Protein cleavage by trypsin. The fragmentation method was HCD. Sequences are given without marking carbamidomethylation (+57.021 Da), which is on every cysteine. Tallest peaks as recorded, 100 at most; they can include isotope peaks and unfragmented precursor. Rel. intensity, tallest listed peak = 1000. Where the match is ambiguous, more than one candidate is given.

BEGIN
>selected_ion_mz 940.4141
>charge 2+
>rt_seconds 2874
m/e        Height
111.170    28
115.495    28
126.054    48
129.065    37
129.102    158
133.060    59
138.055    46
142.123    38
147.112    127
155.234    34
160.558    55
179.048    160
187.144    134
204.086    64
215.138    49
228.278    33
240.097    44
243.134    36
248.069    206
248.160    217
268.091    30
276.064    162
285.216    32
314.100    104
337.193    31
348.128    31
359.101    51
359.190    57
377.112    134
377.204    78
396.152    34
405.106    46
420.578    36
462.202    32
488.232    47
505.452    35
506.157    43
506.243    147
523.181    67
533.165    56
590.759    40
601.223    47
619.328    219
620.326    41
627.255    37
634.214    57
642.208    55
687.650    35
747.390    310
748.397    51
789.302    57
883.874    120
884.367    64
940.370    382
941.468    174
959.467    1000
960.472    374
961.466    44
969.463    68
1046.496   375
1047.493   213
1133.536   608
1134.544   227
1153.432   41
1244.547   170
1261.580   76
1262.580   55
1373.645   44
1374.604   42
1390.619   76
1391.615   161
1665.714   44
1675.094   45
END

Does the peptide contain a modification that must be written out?
Yes. Modification entry: deamidation on N3.

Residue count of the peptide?
17 amino acid residues.

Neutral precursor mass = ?
1878.814 Da, obtained as 2 × (m/z − 1.00728).

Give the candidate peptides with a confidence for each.
ITN(deam)CEQSSPDGALEETK - 0.98

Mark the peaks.
internal GA: 129.065
y1-H2O: 129.102
y1: 147.112
a2: 187.144
b2: 215.138
internal LE: 243.134
internal N(deam)C-CO: 248.069
y2: 248.160
internal N(deam)C: 276.064
internal TN(deam)C-H2O: 359.101
y3-H2O: 359.190
internal TN(deam)C: 377.112
y3: 377.204
internal N(deam)CE: 405.106
y4-H2O: 488.232
internal TN(deam)CE: 506.157
y4: 506.243
internal N(deam)CEQ: 533.165
b5-H2O: 601.223
y5: 619.328
y5+i: 620.326
y7: 747.390
y7+i: 748.397
y16²⁺: 883.874
y9: 959.467
y9+i: 960.472
y10: 1046.496
y10+i: 1047.493
y11: 1133.536
y11+i: 1134.544
y12-NH3: 1244.547
y12: 1261.580
y12+i: 1262.580
b13: 1374.604
y13: 1390.619
y15: 1665.714